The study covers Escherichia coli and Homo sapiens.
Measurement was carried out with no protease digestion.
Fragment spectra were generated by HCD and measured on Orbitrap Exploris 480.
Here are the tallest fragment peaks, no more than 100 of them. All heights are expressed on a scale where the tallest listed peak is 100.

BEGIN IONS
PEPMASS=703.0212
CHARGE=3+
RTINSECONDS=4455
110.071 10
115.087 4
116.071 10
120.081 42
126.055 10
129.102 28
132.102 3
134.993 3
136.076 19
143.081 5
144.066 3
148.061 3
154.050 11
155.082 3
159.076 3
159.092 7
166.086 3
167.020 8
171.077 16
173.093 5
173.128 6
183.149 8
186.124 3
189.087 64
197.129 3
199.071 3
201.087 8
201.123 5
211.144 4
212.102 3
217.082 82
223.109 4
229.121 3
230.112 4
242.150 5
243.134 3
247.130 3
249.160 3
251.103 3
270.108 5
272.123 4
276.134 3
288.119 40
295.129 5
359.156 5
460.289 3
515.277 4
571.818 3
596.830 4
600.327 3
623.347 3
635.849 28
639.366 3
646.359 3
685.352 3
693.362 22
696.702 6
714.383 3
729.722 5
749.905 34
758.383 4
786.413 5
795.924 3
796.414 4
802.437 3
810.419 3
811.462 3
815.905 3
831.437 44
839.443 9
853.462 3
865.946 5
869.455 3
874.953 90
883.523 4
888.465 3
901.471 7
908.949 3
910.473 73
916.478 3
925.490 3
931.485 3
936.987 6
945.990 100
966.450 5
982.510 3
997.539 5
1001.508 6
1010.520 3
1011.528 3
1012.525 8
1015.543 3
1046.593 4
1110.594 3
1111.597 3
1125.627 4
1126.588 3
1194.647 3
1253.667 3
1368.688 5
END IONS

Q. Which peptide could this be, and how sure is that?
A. SEAASYLDQISRYYITRA, firm, 99%

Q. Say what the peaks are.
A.
115.087 internal-AA-CO
136.076 immonium Y
143.081 internal-AA
159.076 internal-AS
173.093 internal-EA-CO
173.128 internal-IS-CO
189.087 a2
199.071 b2-H2O
201.087 internal-EA
201.123 internal-IS
212.102 internal-AAS-H2O
217.082 b2
223.109 internal-SY-CO
230.112 internal-AAS
242.150 internal-QI
251.103 internal-SY
270.108 b3-H2O
272.123 internal-EAA
288.119 b3
359.156 b4
460.289 y4
515.277 y8++
571.818 y9++
623.347 y5
635.849 y10++
693.362 y11++
749.905 y12++
786.413 y6
831.437 y13++
865.946 y14-H2O++
874.953 y14++
901.471 y15-H2O++
910.473 y15++
925.490 y7-NH3
936.987 y16-H2O++
945.990 y16++
1001.508 y17-H2O++
1010.520 y17++
1012.525 y8-NH3
1253.667 y10-NH3
1368.688 y11-NH3

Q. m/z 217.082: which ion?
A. The peak at m/z 217.082 belongs to b2, i.e. the first 2 residues (SE), charge 1+.

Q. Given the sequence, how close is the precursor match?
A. The error is +1.7 ppm relative to the theoretical m/z of 703.0200.

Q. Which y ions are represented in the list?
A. y4, y5, y6, y8, y9, y10, y11, y12, y13, y14, y15, y16 and y17.